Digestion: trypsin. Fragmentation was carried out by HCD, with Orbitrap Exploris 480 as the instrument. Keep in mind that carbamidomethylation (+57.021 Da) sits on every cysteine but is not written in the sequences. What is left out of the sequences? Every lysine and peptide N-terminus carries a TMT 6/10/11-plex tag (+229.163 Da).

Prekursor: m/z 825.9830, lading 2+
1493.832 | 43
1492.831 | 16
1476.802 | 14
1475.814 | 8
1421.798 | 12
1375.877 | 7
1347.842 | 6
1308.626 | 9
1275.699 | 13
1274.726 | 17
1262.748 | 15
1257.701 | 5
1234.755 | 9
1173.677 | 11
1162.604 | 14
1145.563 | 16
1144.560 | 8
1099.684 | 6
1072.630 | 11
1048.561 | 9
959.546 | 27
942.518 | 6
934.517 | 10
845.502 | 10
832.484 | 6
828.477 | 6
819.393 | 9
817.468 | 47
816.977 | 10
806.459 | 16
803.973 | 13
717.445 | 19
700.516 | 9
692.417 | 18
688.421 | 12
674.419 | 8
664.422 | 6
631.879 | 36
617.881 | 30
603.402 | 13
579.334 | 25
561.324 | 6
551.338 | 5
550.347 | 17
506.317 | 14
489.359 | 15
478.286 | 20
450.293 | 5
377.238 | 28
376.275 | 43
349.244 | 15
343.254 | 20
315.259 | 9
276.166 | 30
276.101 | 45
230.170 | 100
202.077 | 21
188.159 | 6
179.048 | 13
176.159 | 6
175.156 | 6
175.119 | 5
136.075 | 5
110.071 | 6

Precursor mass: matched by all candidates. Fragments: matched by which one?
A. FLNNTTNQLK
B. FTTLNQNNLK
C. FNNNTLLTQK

Answer: B

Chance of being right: 99%
Identified fragments: 376.275: y1 +K | 489.359: y2 +L | 603.402: y3 +N | 717.445: y4 +N | 845.502: y5 +Q | 959.546: y6 +N | 1072.630: y7 +L | 1173.677: y8 +T | 1274.726: y9 +T | 377.238: b1 +F | 478.286: b2 +T | 579.334: b3 +T | 692.417: b4 +L | 806.459: b5 +N | 934.517: b6 +Q | 1048.561: b7 +N | 1162.604: b8 +N | 1275.699: b9 +L | 828.477: y5-NH3 | 942.518: y6-NH3 | 561.324: b3-H2O | 349.244: a1 | 450.293: a2 | 551.338: a3 | 664.422: a4 | 816.977: parent-H2O^2 | 817.468: parent-NH3^2 | 230.170: cleaved tag